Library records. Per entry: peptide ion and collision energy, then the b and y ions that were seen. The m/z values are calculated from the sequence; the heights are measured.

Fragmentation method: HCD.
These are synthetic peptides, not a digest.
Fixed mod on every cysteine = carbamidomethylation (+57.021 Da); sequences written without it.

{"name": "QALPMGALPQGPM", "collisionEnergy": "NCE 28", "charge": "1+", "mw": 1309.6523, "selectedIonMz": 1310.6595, "ions": [[304.133, 6, "y3"], [313.187, 4, "b3"], [432.191, 2, "y4"], [529.244, 100, "y5"], [541.280, 4, "b5"], [598.302, 5, "b6"], [642.328, 16, "y6"], [669.339, 20, "b7"], [770.387, 2, "y8"], [782.423, 23, "b8"], [879.476, 2, "b9"], [998.480, 23, "y10"], [1007.534, 3, "b10"], [1064.556, 3, "b11"], [1111.564, 3, "y11"]]}

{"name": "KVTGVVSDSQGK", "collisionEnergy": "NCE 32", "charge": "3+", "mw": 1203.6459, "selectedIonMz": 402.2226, "ions": [[147.113, 8, "y1"], [204.134, 32, "y2"], [228.171, 6, "b2"], [311.146, 4, "y6^2"], [329.218, 11, "b3"], [332.193, 6, "y3"], [386.240, 20, "b4"], [419.225, 49, "y4"], [485.308, 91, "b5"], [534.252, 28, "y5"], [584.377, 10, "b6"], [621.284, 100, "y6"], [720.352, 10, "y7"]]}

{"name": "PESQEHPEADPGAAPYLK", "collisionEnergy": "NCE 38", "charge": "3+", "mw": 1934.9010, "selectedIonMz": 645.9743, "ions": [[147.113, 34, "y1"], [227.103, 64, "b2"], [260.197, 47, "y2"], [314.135, 9, "b3"], [354.651, 8, "b6^2"], [408.734, 9, "y8^2"], [423.260, 12, "y3"], [442.193, 11, "b4"], [467.699, 9, "b8^2"], [503.217, 5, "b9^2"], [520.313, 100, "y4"], [560.731, 26, "b10^2"], [571.236, 17, "b5"], [591.350, 19, "y5"], [609.257, 3, "b11^2"], [614.814, 1, "y12^2"], [637.768, 28, "b12^2"], [662.387, 6, "y6"], [673.286, 18, "b13^2"], [708.295, 42, "b6"], [708.805, 4, "b14^2"], [719.409, 16, "y7"], [805.348, 1, "b7"], [816.461, 77, "y8"], [855.410, 1, "y16^2"], [919.931, 1, "y17^2"], [931.488, 4, "y9"], [934.390, 3, "b8"], [1002.525, 5, "y10"], [1005.427, 11, "b9"], [1120.454, 26, "b10"], [1131.568, 4, "y11"], [1228.621, 12, "y12"], [1274.528, 3, "b12"], [1345.566, 4, "b13"], [1416.603, 4, "b14"]]}

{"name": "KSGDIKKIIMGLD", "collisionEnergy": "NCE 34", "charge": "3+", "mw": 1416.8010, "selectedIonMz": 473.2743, "ions": [[134.045, 100, "y1"], [216.134, 4, "b2"], [247.129, 23, "y2"], [304.150, 3, "y3"], [379.232, 3, "b7^2"], [388.183, 34, "b4"], [435.191, 3, "y4"], [435.774, 5, "b8^2"], [492.316, 13, "b9^2"], [501.267, 7, "b5"], [515.820, 8, "y9^2"], [557.836, 5, "b10^2"], [586.347, 28, "b11^2"], [629.362, 9, "b6"], [642.889, 5, "b12^2"], [645.360, 3, "y12^2"], [757.457, 2, "b7"], [789.454, 3, "y7"], [870.541, 3, "b8"], [917.549, 2, "y8"], [983.625, 3, "b9"]]}

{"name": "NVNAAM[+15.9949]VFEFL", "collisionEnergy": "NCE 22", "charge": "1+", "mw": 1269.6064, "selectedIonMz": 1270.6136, "ions": [[399.199, 4, "b4"], [470.236, 8, "b5"], [555.281, 3, "y4"], [617.271, 38, "b6"], [654.350, 3, "y5"], [716.340, 93, "b7"], [801.385, 20, "y6"], [863.408, 60, "b8"], [872.422, 11, "y7"], [943.459, 6, "y8"], [992.451, 100, "b9"], [1057.502, 15, "y9"], [1139.519, 95, "b10"], [1156.571, 3, "y10"]]}

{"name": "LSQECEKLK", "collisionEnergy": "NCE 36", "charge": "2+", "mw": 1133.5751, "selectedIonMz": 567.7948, "ions": [[147.113, 43, "y1"], [201.123, 29, "b2"], [260.197, 30, "y2"], [329.182, 2, "b3"], [339.186, 4, "y5^2"], [388.292, 33, "y3"], [403.707, 1, "y6^2"], [458.225, 5, "b4"], [467.737, 15, "y7^2"], [511.253, 71, "y8^2"], [517.334, 21, "y4"], [618.255, 1, "b5"], [677.365, 69, "y5"], [747.298, 3, "b6"], [806.408, 100, "y6"], [875.393, 25, "b7"], [934.466, 43, "y7"], [988.477, 6, "b8"], [1021.498, 81, "y8"]]}

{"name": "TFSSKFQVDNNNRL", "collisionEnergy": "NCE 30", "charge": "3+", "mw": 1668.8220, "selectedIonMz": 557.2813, "ions": [[132.102, 12, "y1"], [249.123, 23, "b2"], [288.203, 3, "y2"], [402.246, 3, "y3"], [516.289, 5, "y4"], [551.282, 6, "b5"], [624.328, 18, "y10^2"], [630.332, 23, "y5"], [667.844, 12, "y11^2"], [711.360, 100, "y12^2"], [745.359, 30, "y6"], [784.894, 11, "y13^2"], [826.409, 4, "b7"], [844.427, 19, "y7"], [972.486, 17, "y8"], [1119.554, 17, "y9"]]}

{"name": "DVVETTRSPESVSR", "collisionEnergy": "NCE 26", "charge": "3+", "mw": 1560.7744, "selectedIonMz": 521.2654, "ions": [[215.103, 23, "b2"], [314.171, 5, "b3"], [337.677, 2, "y6^2"], [448.251, 3, "y4"], [459.244, 1, "y8^2"], [509.767, 7, "y9^2"], [560.291, 38, "y10^2"], [624.813, 71, "y11^2"], [674.347, 100, "y6"], [761.379, 1, "y7"]]}

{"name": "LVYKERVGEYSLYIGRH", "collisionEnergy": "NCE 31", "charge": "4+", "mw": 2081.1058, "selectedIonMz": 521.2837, "ions": [[156.077, 13, "y1"], [185.103, 2, "y3^2"], [213.160, 35, "b2"], [241.645, 19, "y4^2"], [312.178, 1, "y2"], [323.177, 21, "y5^2"], [369.199, 100, "y3"], [376.223, 4, "b3"], [379.719, 4, "y6^2"], [423.235, 2, "y7^2"], [442.235, 4, "b11^3"], [482.283, 99, "y4"], [504.767, 1, "y8^2"], [537.801, 6, "b9^2"], [569.637, 5, "y14^3"], [597.799, 1, "y10^2"], [619.332, 13, "b10^2"], [623.992, 25, "y15^3"], [643.019, 2, "b16^3"], [645.347, 64, "y5"], [657.015, 7, "y16^3"], [662.848, 42, "b11^2"], [719.390, 20, "b12^2"], [758.431, 6, "y6"], [789.905, 5, "y13^2"], [800.922, 5, "b13^2"], [845.463, 4, "y7"], [853.952, 4, "y14^2"], [935.484, 2, "y15^2"], [1324.690, 4, "b11"], [1437.774, 2, "b12"]]}

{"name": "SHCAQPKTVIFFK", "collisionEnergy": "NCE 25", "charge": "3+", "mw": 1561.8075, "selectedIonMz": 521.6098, "ions": [[147.113, 21, "y1"], [221.128, 3, "y3^2"], [225.098, 48, "b2"], [294.181, 16, "y2"], [385.129, 6, "b3"], [405.190, 3, "b7^2"], [455.714, 4, "b8^2"], [456.166, 3, "b4"], [490.302, 15, "y8^2"], [505.248, 4, "b9^2"], [554.334, 7, "y4"], [561.790, 8, "b10^2"], [584.225, 26, "b5"], [589.850, 8, "y10^2"], [635.324, 17, "b11^2"], [653.402, 8, "y5"], [669.866, 100, "y11^2"], [708.858, 8, "b12^2"], [738.395, 4, "y12^2"], [754.450, 22, "y6"], [882.545, 4, "y7"], [979.598, 7, "y8"]]}